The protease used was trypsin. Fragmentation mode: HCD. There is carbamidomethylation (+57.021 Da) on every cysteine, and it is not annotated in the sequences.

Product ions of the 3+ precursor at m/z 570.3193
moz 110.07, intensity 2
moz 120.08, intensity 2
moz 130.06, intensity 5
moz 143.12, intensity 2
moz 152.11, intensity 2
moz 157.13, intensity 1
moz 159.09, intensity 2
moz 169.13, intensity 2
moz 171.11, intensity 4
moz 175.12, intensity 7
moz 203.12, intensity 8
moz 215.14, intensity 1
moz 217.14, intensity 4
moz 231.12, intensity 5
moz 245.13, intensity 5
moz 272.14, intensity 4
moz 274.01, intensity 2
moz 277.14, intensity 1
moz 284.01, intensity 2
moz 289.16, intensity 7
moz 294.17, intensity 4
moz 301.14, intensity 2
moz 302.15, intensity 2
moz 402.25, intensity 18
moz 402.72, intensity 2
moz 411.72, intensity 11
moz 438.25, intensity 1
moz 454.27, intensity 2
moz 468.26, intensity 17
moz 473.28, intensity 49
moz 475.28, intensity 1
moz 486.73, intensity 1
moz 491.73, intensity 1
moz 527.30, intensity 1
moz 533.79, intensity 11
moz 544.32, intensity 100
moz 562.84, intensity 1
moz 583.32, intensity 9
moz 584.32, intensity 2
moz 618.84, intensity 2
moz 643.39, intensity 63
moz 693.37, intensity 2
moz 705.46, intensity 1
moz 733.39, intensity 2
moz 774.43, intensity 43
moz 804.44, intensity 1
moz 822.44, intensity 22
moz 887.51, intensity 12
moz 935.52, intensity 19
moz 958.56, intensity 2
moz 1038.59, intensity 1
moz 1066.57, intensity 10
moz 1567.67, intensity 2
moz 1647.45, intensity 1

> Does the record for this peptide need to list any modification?
No modification to report.

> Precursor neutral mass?
The value is 1707.936 Da, the product of (m/z − 1.00728) and 3.

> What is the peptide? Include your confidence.
HRLGWTALMVAAINR, 0.99

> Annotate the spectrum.
y5 544.32
y6 643.39
y4 473.28
y7 774.43
b7 822.44
b8 935.52
y3 402.25
b8 2+ 468.26
y8 887.51
b7 2+ 411.72
b9 2+ 533.79
b9 1066.57
b10 2+ 583.32
int MV-CO 203.12
y1 175.12
y2 289.16
int MV 231.12
int LM 245.13
b2 294.17
y2-NH3 272.14
int LM-CO 217.14
int LG 171.11
imm. W 159.09
int LG-CO 143.12
imm. H 110.07
b6-H2O 733.39
b11 2+ 618.84
y9 958.56
int MVA 302.15
b7-H2O 2+ 402.72
y5-NH3 527.30
b7-H2O 804.44
b2-NH3 277.14

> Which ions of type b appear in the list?
b2, b7, b8, b9, b10 and b11.

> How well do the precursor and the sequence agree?
A theoretical m/z of 570.3191 puts the error at +0.3 ppm.